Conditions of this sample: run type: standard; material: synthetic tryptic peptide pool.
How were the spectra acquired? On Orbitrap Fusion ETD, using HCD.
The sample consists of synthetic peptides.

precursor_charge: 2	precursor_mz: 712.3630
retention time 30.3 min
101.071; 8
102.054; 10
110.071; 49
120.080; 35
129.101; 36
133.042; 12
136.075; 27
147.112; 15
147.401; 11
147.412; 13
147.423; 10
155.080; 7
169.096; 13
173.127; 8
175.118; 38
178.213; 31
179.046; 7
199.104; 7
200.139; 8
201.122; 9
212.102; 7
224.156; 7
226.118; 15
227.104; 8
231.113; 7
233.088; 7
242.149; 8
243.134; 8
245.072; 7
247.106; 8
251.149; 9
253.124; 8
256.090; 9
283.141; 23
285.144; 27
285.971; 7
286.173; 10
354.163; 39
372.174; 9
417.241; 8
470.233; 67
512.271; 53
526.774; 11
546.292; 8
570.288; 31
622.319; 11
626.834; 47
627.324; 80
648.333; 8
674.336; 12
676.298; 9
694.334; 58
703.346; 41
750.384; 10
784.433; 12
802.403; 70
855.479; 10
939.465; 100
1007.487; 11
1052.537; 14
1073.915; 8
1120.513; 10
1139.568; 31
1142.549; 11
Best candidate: GAPQPGELQELER, confident
Modifications: none | Formula: C60H98N18O22 | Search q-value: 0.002 | Observed mass: 1422.711 Da | Cleavage: one end was not made by the enzyme | Order not shown by the fragments: G1-A2, P5-L8, L11-E12
Peak annotations:
175.12	y1
417.24	y3
546.29	y4
674.34	y5
648.33	y11++
226.12	b3
354.16	b4
750.38	b8
1007.49	b10
1052.54	y9-H2O
526.77	y9-H2O++
101.07	a2
703.35	p-H2O++
102.05	immonium E